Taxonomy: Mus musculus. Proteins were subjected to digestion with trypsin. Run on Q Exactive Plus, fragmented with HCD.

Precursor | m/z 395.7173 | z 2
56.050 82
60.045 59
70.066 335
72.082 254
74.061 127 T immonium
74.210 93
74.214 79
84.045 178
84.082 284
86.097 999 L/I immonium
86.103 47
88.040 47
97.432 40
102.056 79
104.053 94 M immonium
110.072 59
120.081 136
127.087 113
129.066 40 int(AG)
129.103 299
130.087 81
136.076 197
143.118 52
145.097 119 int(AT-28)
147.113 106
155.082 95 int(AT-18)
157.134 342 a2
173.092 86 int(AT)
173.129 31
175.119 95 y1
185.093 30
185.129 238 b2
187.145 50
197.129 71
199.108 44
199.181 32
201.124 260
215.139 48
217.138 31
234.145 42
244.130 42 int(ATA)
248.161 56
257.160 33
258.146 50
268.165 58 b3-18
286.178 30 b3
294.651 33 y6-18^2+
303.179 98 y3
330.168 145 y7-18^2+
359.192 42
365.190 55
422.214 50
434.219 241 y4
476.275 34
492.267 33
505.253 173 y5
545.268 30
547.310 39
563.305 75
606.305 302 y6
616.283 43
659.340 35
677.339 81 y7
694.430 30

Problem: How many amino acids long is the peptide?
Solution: A total of 8 residues.

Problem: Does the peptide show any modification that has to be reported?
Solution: No reportable modification.

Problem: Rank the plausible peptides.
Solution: LATAMAGR
Est. probability: 0.99
Other possibilities: none close

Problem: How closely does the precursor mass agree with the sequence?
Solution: Error +4.2 ppm vs. calculated m/z 395.7156.